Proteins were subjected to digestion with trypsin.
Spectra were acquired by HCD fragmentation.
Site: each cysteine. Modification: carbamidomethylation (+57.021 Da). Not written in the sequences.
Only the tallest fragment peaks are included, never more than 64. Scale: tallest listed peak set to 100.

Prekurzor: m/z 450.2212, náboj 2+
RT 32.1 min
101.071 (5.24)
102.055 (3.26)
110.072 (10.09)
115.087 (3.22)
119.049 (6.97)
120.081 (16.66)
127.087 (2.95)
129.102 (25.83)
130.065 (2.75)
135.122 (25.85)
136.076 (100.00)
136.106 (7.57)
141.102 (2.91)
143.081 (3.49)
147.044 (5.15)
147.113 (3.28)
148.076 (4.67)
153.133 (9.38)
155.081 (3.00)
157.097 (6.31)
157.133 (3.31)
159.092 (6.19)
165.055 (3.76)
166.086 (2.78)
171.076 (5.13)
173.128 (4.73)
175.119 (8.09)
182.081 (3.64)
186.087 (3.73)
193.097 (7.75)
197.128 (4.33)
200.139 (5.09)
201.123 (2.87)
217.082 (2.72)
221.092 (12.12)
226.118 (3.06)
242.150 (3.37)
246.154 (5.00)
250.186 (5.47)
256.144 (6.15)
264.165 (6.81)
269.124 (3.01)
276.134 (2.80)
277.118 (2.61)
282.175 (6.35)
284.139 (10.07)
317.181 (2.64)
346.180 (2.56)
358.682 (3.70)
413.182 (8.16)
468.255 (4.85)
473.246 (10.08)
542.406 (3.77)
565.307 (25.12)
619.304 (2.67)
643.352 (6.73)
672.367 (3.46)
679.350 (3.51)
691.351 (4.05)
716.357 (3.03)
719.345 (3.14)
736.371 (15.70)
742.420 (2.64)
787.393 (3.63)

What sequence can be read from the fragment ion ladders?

The precursor sits at m/z 450.2212 with charge 2+, so the neutral mass is 898.428 Da.

y series from the C-terminal end, starting value H2O + H+ (19.018):
y1 153.133: +134.115 = K(+6.02)
y2 282.175: +129.042 = E
y3 468.255: +186.080 = W
y4 565.307: +97.052 = P
y5 679.350: +114.043 = N
y6 736.371: +57.021 = G
What is left from the last y ion to MH+: 163.06 = Y

For the matched peptide, YGNPWEK(+6.02), the calculated mass is 898.428 Da.

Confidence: very high, 99%
Annotation:
102.055,E immonium
135.122,y1-H2O+
136.076,Y immonium
136.106,y1-NH3+
153.133,y1+
159.092,W immonium
193.097,a2+
221.092,b2+
256.144,int. PW-CO
264.165,y2-H2O+
269.124,int. GNP
282.175,y2+
284.139,int. PW
413.182,int. PWE
468.255,y3+
565.307,y4+
679.350,y5+
719.345,y6-NH3+
736.371,y6+